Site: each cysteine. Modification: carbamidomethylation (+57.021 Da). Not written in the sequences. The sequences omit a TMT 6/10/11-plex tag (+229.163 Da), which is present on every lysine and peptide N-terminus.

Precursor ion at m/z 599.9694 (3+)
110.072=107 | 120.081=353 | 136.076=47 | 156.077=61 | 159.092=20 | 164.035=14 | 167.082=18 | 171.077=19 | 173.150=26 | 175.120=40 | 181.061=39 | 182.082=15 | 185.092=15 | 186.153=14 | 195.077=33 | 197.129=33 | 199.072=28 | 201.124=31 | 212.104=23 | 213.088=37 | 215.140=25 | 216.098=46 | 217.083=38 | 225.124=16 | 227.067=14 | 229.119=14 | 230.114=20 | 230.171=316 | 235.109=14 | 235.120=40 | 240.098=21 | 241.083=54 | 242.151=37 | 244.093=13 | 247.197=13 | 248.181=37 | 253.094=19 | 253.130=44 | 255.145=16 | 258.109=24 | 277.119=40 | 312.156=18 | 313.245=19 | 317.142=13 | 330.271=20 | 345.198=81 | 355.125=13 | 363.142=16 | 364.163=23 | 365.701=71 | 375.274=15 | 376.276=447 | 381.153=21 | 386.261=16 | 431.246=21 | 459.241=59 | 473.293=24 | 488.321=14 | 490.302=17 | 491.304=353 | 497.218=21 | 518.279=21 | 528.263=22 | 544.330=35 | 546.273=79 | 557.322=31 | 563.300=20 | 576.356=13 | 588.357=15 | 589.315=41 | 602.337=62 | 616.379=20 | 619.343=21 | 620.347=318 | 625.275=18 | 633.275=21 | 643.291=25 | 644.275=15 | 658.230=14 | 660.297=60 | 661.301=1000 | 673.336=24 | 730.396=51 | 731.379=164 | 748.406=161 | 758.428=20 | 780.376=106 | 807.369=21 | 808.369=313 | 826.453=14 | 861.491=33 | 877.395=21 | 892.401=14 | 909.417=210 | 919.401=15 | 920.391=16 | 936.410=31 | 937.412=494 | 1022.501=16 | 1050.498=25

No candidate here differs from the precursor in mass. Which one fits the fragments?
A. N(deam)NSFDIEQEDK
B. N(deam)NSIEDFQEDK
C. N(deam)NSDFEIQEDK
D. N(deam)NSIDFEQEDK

C

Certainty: very likely
Fragment annotation:
b4	661.301
b6	937.412
y1	376.276
imm F	120.081
y2	491.304
y3	620.347
cleaved tag	230.171
b5	808.369
a6	909.417
y4-17	731.379
y4	748.406
a5	780.376
b1	345.198
b3	546.273
y4-18^2	365.701
y3-18	602.337
b2	459.241
y4-18	730.396
internal-FE	277.119
internal-IQ	242.151
y5	861.491
b7	1050.498
b4-18	643.291
internal-QE	258.109
y2-18	473.293
b3-18	528.263
internal-QE-18	240.098
y5^2	431.246
a3	518.279
internal-QE-28	230.114
b6-17	920.391
a7	1022.501
b6-18	919.401
b4-17	644.275